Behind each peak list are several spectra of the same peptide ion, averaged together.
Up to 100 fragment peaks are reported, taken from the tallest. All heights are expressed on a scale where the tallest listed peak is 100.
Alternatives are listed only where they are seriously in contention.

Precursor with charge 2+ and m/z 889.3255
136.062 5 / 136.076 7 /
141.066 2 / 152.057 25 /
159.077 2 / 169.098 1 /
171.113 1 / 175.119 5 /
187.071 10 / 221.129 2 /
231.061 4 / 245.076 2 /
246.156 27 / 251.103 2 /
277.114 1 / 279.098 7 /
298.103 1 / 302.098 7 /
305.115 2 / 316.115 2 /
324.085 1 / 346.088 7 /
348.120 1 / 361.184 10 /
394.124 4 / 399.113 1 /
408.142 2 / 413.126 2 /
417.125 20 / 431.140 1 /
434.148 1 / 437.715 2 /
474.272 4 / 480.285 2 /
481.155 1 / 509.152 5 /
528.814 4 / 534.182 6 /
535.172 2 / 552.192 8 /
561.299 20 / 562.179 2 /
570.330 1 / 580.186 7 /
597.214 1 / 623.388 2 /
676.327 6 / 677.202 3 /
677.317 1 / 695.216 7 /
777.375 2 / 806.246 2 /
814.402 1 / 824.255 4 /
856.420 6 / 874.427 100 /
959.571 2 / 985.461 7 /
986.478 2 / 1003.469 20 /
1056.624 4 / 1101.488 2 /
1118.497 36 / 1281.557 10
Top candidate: ADDDY[Phospho]DEPTDSLDAR (prob. 0.99)
Elemental formula: C68H101N18O36P; Protein: Fibrinogen beta chain (Fgb, Q8K0E8); Residues: 20-34; Protein's organism: Mus musculus; Order not fixed by the main ion series: A1-D2
Fragment assignments: 175.119 y(1), 246.156 y(2), 361.184 y(3), 474.272 y(4), 561.299 y(5), 676.327 y(6), 777.375 y(7), 874.427 y(8), 437.715 y(8)++, 1003.469 y(9), 1118.497 y(10), 187.071 b(2), 302.098 b(3), 417.125 b(4), 856.420 y(8)-H2O, 985.461 y(9)-H2O, 399.113 b(4)-H2O, 159.077 a(2), 231.061 internal DD, 245.076 internal DE, 346.088 internal DDD, 136.076 imm(Y), 986.478 y(9)-H2O isotope

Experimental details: Taxon: Mus musculus. Fragmentation = HCD.